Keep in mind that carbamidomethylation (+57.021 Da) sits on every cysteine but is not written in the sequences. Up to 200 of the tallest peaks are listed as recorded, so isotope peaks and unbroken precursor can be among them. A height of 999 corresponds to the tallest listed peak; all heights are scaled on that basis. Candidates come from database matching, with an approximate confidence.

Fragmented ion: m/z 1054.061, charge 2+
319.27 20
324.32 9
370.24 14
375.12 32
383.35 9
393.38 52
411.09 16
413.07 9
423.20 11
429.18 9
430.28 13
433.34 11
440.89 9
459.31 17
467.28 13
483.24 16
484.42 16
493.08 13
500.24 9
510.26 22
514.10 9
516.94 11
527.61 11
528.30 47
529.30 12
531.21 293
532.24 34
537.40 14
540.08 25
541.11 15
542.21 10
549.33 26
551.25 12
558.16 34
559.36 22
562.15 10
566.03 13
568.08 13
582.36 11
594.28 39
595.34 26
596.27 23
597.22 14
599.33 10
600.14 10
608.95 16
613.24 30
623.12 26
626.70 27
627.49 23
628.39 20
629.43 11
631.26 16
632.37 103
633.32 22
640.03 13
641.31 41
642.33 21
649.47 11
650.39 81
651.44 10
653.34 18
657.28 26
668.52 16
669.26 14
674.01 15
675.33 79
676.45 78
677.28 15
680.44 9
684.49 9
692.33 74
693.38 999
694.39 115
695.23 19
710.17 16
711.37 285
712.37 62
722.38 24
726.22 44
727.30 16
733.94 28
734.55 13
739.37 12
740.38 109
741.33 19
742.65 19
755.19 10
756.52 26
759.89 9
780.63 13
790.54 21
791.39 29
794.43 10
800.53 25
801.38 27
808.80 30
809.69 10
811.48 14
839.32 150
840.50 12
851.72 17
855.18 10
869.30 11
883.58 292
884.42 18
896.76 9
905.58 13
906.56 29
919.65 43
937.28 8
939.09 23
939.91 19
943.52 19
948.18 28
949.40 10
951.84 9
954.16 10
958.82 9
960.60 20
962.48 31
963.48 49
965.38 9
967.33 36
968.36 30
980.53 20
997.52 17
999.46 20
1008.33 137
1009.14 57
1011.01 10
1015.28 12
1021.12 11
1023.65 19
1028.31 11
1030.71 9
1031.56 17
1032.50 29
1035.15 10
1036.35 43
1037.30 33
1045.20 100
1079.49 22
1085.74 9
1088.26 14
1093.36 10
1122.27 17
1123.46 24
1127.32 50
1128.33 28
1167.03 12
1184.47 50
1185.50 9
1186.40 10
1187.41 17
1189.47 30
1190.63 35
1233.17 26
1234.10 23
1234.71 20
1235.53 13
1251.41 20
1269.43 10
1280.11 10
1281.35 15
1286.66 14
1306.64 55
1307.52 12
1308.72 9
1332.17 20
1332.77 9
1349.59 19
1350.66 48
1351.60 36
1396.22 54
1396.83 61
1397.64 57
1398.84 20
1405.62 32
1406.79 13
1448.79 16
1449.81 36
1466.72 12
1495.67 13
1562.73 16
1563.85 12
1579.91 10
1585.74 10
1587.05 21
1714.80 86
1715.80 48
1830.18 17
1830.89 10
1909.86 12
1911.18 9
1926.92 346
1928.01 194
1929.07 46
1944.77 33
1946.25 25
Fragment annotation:
- 711.37: y6
- 980.53: y9 +GPD
- 733.94: y13 2+
- 790.54: y14 2+ +I
- 883.58: y15 2+ +W
- 528.30: b4
- 641.31: b5 +I
- 740.38: b6 +V
- 839.32: b7 +V
- 1184.47: b10 +QCG
- 1396.83: b12 +PD
- 1714.80: b15 +VGR(+6.02)
- 1926.92: b17 +PD
- 375.12: y3-H2O
- 594.28: y5-H2O
- 693.38: y6-H2O
- 962.48: y9-H2O
- 963.48: y9-NH3
- 1123.46: y10-NH3
- 1350.66: y12-NH3
- 510.26: b4-H2O
- 722.38: b6-H2O
- 613.24: a5
- 1045.20: precursor-H2O 2+
- 529.30: b4 13C
- 642.33: b5 13C
- 741.33: b6 13C
- 840.50: b7 13C
- 1185.50: b10 13C
- 1351.60: y12-NH3 13C
- 1397.64: b12 13C
- 1715.80: b15 13C
- 1928.01: b17 13C
Assignment: LVEWIVVQCGPDVGR(+6.02)PDR(+6.02), 0.99
Modified residues: a heavy SILAC label on R15 and a heavy SILAC label on R18 | Chemical formula: C80[13C]12H147N27O27S | Matched intensity: 46% | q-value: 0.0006 | Protein: Transgelin (Tagln, P37804) | Location: 30-47 | Measured neutral mass: 2106.107 Da | Order taken from the database: L1-E3, Q8-C9, P11-D12, V13-R15, P16-D17

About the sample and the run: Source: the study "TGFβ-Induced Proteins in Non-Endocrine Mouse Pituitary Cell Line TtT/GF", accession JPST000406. The sample under study is from Mus musculus. Sample details: strain: TtT/GF; material: cultured cells; silac mix: vehicle (light) and TGFβ (heavy); fraction: fraction 4. Enzymatic digestion was performed using trypsin. Run on LTQ Orbitrap. Expect fragment mass errors of up to 0.5 m/z.